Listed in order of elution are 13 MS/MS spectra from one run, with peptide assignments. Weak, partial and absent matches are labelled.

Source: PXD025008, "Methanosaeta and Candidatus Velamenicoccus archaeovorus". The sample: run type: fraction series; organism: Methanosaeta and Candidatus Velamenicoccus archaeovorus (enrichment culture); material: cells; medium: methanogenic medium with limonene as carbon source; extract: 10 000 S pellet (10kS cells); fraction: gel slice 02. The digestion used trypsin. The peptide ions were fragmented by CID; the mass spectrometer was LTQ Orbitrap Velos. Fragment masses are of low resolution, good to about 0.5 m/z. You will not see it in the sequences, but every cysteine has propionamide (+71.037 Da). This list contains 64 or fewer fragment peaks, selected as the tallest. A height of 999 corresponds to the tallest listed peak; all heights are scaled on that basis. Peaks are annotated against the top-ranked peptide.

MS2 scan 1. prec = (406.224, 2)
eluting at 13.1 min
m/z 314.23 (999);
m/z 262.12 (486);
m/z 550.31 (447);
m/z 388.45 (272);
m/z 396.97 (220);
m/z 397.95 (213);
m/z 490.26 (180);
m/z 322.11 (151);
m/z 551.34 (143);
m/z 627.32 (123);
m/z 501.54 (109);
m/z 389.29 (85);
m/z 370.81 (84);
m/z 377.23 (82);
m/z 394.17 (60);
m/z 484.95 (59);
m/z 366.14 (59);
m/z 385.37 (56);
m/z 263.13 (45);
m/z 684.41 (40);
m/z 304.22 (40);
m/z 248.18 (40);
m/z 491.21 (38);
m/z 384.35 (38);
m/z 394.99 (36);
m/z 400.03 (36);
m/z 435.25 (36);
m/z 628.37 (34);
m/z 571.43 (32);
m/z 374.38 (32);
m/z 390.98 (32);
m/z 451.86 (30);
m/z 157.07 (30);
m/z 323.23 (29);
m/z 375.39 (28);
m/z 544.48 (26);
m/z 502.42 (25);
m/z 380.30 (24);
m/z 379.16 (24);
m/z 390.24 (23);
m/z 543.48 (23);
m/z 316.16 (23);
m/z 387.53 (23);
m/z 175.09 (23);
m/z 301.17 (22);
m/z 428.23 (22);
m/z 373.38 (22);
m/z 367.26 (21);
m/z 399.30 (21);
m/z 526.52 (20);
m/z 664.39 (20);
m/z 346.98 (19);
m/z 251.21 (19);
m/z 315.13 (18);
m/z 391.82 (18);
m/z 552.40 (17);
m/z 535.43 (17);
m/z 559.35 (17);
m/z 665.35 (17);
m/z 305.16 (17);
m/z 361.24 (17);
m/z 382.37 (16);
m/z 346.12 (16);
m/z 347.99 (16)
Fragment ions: 370.81 (y6²⁺), 304.22 (b3 +AMT), 490.26 (y4-H2O), 175.09 (a2), 396.97 (precursor-H2O²⁺)
Shortlist:
1. AMTFTLK (speculative)
Measured neutral mass: 810.433 Da

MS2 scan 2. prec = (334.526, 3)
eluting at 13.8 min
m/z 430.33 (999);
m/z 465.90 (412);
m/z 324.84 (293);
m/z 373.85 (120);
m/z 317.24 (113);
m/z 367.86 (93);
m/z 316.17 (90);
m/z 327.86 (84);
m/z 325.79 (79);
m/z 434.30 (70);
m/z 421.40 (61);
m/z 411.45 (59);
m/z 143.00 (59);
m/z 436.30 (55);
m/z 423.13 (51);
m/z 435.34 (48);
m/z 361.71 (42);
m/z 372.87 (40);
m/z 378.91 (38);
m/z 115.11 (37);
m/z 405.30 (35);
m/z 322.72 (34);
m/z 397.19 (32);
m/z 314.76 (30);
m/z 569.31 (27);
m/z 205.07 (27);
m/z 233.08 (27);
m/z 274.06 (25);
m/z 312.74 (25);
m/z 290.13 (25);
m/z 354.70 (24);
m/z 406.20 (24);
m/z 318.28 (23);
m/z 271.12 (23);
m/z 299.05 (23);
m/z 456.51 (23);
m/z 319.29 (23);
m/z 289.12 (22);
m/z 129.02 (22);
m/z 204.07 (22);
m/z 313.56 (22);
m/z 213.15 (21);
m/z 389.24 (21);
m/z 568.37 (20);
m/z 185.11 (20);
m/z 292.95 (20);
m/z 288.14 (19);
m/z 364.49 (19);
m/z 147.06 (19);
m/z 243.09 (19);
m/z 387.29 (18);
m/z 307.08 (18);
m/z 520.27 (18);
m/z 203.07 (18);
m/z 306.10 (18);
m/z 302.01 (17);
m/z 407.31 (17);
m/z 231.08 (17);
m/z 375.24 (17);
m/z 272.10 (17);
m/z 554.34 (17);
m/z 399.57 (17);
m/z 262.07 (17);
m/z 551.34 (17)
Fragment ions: 317.24 (y3 +AVK), 430.33 (y8²⁺), 465.90 (y9²⁺ +A), 143.00 (b2 +AA)
Shortlist:
1. AADKLEGAVK (fair)
Measured neutral mass: 1000.556 Da

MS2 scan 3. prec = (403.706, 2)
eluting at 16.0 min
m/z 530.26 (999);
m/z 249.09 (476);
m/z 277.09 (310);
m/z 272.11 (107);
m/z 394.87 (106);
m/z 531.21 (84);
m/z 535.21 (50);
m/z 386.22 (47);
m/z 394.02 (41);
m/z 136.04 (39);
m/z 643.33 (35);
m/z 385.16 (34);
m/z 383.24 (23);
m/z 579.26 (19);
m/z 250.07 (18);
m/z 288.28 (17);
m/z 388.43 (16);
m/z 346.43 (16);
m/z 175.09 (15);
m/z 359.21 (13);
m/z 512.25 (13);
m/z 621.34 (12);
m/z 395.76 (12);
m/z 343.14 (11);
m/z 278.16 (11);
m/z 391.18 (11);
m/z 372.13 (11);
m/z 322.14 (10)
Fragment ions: -
Shortlist: none found
Measured neutral mass: 805.397 Da

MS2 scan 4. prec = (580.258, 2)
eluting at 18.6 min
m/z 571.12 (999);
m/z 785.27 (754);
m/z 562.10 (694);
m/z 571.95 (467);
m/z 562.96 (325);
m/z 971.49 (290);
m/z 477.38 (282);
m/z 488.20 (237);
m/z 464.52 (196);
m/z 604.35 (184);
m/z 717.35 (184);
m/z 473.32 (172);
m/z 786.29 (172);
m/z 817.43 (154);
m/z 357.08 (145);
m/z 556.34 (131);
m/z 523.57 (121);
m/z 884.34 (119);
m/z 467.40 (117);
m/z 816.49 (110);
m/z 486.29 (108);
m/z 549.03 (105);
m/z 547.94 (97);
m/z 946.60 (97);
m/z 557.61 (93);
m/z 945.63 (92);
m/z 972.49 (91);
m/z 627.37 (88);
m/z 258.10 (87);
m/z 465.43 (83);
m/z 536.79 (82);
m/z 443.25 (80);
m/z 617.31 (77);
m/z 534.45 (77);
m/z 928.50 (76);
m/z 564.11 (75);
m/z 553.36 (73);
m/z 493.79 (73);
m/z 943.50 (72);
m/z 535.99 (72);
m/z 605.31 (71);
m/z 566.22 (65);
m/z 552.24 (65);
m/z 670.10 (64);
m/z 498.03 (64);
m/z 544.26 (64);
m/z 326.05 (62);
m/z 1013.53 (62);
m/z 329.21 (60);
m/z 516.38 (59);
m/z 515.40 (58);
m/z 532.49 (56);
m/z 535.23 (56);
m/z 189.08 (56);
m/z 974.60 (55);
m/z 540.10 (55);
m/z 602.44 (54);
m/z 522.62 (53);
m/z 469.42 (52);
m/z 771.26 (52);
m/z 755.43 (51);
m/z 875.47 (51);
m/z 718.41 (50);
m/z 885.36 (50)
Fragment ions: -
Shortlist: unknown
Measured neutral mass: 1158.501 Da

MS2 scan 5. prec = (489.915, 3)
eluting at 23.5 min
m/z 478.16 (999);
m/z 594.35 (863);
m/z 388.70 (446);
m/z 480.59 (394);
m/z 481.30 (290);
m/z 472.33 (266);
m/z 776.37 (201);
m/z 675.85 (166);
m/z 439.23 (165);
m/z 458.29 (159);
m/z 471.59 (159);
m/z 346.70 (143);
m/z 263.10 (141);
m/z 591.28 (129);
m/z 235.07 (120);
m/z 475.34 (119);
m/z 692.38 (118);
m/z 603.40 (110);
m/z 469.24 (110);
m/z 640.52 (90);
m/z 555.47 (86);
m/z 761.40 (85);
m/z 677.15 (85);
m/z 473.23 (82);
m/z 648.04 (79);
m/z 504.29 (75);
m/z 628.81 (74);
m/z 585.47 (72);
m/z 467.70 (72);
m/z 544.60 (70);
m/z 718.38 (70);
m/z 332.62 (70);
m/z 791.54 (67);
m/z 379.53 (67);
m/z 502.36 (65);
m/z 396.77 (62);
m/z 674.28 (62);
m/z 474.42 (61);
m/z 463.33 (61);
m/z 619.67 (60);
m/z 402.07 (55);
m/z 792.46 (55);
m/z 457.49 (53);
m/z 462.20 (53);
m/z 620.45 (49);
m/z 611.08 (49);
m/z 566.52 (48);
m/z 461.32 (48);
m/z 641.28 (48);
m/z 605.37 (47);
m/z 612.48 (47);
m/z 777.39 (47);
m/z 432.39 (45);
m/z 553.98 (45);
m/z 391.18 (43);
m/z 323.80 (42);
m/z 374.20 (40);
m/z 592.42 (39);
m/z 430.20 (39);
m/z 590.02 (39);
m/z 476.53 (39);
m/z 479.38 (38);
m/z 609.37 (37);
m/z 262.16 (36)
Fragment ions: -
Shortlist: no reliable match
Measured neutral mass: 1466.723 Da

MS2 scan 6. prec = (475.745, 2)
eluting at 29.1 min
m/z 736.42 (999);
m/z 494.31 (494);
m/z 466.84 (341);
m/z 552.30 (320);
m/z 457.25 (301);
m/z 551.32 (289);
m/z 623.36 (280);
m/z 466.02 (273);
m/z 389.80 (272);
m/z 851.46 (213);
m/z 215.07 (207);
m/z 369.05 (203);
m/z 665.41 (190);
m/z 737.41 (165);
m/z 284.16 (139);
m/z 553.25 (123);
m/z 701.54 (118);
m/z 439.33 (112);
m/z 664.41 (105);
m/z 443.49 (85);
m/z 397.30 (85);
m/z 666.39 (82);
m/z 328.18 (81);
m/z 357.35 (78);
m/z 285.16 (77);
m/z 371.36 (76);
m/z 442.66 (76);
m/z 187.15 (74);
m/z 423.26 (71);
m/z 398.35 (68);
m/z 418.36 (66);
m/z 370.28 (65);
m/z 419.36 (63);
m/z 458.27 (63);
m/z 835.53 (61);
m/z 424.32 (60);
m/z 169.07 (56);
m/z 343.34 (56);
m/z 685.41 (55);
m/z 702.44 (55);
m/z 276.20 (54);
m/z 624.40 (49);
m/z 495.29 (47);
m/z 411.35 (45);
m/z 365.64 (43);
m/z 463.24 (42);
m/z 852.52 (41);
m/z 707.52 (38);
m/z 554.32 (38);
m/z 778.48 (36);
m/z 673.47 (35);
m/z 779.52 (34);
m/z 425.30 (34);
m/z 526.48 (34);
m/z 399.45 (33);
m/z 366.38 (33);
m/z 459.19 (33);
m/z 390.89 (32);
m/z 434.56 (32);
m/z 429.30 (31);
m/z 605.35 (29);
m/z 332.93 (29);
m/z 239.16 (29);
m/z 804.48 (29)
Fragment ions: 276.20 (y2 +EK), 423.26 (y3 +M(ox)), 494.31 (y4 +A), 623.36 (y5 +E), 736.42 (y6 +I), 369.05 (y6²⁺), 215.07 (b2 +TL), 328.18 (b3 +I), 457.25 (b4 +E), 804.48 (b7 +AM(ox)E), 605.35 (y5-H2O), 439.33 (b4-H2O), 187.15 (a2), 466.84 (precursor-H2O²⁺), 458.27 (b4 13C), 495.29 (y4 13C), 624.40 (y5 13C), 737.41 (y6 13C)
Shortlist:
1. TLIEAM(ox)EK (good)
Mods: oxidation on M6 | Molecular formula: C40H71N9O15S | Bond coverage: 6 of 7 | Measured neutral mass: 949.475 Da | Residues the ladder does not order: T1-L2

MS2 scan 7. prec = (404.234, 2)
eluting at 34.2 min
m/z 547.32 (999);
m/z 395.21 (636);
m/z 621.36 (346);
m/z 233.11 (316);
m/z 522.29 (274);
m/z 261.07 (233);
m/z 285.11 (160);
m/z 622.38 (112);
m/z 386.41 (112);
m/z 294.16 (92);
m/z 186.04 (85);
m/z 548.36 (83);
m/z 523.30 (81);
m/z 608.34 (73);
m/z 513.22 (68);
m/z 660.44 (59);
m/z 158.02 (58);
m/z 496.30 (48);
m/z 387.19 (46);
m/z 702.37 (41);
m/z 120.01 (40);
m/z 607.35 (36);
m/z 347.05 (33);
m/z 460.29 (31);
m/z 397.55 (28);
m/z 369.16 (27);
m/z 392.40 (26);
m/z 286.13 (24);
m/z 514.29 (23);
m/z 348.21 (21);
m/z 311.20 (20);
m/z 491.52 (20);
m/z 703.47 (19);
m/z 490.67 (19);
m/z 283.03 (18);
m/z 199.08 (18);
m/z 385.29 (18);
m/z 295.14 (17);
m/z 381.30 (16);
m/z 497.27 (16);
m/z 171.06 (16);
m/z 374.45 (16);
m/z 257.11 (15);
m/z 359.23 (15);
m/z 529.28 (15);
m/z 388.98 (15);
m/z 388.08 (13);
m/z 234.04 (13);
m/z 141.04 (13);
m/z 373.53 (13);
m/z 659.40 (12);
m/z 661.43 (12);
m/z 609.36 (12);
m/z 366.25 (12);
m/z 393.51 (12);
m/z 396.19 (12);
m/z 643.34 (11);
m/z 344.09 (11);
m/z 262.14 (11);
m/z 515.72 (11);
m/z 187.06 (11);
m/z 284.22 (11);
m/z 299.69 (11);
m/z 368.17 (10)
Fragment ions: 460.29 (y4), 547.32 (y5 +S), 660.44 (y6 +L), 261.07 (b2 +FL), 348.21 (b3 +S), 233.11 (a2), 395.21 (precursor-H2O²⁺)
Shortlist:
1. FLSEALK (fair)
2. IFSALEK (speculative)
Different peptides fit this precursor.
Measured neutral mass: 806.453 Da

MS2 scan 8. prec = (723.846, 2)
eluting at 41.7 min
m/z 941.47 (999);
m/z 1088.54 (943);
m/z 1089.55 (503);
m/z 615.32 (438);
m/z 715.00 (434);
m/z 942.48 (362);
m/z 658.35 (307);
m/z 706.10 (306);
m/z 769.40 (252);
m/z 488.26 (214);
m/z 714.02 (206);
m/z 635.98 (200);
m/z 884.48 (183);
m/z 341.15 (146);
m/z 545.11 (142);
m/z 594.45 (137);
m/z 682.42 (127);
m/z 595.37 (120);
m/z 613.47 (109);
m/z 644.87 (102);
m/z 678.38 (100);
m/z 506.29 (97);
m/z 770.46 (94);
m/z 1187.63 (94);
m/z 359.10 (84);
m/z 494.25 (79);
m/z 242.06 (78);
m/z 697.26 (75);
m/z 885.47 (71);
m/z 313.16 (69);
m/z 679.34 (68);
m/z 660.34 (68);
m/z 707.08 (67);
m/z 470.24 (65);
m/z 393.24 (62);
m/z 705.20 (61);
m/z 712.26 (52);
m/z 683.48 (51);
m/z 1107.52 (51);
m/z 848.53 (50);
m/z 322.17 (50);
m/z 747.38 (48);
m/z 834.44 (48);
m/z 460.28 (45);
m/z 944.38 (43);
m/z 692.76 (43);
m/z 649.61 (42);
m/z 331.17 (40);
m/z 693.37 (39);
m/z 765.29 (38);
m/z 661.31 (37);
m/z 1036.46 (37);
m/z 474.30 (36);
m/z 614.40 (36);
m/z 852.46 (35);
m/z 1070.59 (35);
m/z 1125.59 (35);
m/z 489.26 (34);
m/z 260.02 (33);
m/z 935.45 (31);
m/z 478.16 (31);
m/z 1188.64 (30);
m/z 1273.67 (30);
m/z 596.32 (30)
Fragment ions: -
Shortlist: no confident match
Measured neutral mass: 1445.677 Da

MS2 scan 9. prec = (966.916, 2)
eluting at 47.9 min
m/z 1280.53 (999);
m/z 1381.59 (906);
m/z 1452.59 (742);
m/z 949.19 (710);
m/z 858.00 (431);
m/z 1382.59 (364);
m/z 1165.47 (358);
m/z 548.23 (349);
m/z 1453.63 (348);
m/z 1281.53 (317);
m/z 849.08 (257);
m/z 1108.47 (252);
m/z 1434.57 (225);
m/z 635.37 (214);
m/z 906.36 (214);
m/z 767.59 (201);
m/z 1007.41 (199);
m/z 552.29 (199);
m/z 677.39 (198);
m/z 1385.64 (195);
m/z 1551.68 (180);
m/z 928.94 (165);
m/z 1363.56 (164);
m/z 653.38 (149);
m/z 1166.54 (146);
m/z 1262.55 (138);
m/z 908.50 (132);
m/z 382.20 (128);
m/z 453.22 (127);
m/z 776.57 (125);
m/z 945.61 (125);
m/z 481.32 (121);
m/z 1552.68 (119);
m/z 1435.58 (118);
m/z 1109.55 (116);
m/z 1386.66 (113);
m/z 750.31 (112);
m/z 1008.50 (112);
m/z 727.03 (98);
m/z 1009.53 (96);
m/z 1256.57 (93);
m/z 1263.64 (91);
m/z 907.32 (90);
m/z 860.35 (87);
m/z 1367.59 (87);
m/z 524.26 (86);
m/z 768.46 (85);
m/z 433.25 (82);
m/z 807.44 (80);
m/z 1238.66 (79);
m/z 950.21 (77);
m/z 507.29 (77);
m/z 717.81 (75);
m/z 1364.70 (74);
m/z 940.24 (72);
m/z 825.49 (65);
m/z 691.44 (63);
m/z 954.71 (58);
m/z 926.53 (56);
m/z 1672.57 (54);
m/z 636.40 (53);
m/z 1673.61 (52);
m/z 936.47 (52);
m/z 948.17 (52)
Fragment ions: -
Shortlist: none found
Measured neutral mass: 1931.817 Da

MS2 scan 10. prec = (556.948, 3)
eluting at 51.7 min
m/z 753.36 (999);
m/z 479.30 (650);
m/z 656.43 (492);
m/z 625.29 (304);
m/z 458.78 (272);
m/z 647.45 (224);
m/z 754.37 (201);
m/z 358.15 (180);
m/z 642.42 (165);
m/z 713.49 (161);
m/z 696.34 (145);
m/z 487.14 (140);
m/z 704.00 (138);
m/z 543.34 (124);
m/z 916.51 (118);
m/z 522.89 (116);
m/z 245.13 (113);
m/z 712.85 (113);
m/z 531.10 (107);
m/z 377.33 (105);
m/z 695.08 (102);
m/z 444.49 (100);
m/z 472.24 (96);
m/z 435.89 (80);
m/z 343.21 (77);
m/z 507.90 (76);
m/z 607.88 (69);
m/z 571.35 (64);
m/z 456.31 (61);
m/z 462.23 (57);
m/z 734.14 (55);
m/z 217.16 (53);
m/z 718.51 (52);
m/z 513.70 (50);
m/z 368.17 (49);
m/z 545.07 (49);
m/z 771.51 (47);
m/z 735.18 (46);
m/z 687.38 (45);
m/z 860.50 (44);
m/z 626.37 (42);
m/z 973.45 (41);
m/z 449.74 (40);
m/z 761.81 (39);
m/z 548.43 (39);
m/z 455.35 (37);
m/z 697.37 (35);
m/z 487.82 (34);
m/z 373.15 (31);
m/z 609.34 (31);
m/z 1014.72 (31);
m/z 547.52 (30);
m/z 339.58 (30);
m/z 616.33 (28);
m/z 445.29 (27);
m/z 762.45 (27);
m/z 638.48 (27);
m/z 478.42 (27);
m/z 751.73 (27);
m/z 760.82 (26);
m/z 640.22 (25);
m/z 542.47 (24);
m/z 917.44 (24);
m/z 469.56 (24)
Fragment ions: -
Shortlist: none found
Measured neutral mass: 1667.822 Da

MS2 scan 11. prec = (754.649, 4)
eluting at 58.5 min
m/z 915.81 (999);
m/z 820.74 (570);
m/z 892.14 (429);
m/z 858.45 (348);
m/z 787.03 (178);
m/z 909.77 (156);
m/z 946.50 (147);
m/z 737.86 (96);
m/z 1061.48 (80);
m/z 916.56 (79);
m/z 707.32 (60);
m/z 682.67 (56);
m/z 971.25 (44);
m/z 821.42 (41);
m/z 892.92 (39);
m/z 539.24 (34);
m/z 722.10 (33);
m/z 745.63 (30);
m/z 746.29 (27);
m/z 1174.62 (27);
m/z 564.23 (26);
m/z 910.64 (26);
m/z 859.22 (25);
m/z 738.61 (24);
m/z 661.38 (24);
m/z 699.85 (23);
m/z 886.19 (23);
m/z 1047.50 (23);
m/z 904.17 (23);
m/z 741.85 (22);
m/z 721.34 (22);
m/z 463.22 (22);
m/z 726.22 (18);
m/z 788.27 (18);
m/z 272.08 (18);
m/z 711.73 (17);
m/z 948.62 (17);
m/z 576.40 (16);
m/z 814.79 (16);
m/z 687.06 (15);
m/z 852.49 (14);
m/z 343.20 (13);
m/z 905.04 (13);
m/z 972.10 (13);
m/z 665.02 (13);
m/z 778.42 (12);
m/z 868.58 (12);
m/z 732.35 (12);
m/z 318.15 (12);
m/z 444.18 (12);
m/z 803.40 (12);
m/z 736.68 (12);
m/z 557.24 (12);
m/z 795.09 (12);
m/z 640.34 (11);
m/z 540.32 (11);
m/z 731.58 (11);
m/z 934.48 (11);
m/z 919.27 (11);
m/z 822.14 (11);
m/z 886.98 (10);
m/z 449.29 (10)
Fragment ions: -
Shortlist: no peptide assigned
Measured neutral mass: 3014.567 Da

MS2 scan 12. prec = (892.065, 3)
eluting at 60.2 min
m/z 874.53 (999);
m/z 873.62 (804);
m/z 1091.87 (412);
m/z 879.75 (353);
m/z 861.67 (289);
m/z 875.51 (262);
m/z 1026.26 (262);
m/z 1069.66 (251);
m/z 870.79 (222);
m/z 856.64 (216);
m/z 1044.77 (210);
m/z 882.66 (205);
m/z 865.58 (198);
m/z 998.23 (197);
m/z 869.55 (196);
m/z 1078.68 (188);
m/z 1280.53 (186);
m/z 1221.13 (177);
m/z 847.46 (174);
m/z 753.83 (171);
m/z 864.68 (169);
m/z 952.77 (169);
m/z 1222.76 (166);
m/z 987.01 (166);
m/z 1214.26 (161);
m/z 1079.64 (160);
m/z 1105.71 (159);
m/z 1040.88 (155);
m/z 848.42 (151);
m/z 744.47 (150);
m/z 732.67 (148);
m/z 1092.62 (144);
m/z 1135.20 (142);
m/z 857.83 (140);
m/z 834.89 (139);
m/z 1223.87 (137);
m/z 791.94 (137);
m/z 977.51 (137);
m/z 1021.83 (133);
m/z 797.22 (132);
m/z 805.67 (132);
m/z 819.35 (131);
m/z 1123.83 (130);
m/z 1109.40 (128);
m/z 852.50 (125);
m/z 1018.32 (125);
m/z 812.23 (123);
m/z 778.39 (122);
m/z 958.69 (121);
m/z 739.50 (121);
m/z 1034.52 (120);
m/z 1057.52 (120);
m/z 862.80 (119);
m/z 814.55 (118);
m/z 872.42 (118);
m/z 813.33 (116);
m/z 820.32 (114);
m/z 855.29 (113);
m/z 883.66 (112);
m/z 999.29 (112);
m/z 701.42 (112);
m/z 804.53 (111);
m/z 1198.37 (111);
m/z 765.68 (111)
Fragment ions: -
Shortlist: none found
Measured neutral mass: 2673.173 Da

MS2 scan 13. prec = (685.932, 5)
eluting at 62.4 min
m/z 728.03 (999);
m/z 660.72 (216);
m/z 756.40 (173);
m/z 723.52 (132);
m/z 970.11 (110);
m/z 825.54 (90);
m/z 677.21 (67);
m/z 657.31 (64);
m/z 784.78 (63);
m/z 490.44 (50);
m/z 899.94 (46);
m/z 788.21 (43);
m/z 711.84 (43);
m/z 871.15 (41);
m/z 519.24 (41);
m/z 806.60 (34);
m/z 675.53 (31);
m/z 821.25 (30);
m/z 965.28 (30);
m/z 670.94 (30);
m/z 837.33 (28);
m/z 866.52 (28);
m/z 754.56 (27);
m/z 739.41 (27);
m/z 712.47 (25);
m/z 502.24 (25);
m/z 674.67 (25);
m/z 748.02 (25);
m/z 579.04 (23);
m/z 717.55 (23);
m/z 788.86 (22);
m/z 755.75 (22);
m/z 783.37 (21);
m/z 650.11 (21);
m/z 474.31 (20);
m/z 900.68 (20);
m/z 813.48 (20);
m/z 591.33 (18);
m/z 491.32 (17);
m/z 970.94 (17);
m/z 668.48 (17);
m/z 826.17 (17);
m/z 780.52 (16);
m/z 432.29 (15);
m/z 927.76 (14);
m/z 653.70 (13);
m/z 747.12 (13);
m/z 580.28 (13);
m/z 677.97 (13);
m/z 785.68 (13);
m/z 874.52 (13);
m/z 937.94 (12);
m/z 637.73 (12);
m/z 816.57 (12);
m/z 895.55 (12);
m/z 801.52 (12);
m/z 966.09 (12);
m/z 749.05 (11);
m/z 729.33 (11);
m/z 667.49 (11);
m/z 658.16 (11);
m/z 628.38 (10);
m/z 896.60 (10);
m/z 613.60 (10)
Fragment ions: -
Shortlist: none found
Measured neutral mass: 3424.624 Da